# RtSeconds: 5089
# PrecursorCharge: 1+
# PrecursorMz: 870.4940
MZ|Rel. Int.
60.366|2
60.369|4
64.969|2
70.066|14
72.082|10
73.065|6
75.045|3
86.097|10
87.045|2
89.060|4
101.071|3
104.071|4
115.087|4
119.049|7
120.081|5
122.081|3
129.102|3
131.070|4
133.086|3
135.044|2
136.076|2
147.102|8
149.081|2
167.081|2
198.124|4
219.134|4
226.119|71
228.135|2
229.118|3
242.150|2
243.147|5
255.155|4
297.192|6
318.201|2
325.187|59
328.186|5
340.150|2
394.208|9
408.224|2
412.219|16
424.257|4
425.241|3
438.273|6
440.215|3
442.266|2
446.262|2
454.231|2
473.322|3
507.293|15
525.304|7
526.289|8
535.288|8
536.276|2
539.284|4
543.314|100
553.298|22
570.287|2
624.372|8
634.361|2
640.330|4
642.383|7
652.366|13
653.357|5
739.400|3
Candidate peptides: {"LDVPQVSL": "very strong"}
PTMs: none; Chemical formula: C39H67N9O13; Explained intensity: 73%; Backbone bonds with an ion: 6 of 7; Protein: Eukaryotic initiation factor 4A-III (EIF4A3, P38919); Organism: Homo sapiens; Measured neutral mass: 869.487 Da; Order taken from the database: L1-D2
Peak labels:
- 70.066: immonium P
- 72.082: immonium V
- 86.097: immonium L/I
- 101.071: immonium Q
- 198.124: int(PQ-CO)
- 219.134: y2
- 226.119: int(PQ)
- 228.135: int(QV)
- 229.118: b2
- 318.201: y3
- 325.187: int(VPQ)
- 328.186: b3
- 412.219: int(PQVS)
- 424.257: int(VPQV)
- 425.241: b4
- 440.215: int(DVPQ)
- 446.262: y4
- 525.304: y5-H2O
- 526.289: y5-NH3
- 535.288: b5-H2O
- 536.276: b5-NH3
- 543.314: y5
- 553.298: b5
- 624.372: y6-H2O
- 634.361: b6-H2O
- 642.383: y6
- 652.366: b6
- 739.400: b7

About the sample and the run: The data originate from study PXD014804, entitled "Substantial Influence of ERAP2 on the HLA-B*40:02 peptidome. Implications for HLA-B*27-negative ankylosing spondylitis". Sample source (organism): Homo sapiens. Recorded for this sample: strain: HMy2.C1R transfected with HLA-B*40:02; material: B lymphoblastoid cells; extract: HLA class I-bound peptides (W6/32 immunoaffinity, acid elution). Enzyme: none (no digestion step). Note that the data were acquired on Q Exactive with HCD fragmentation.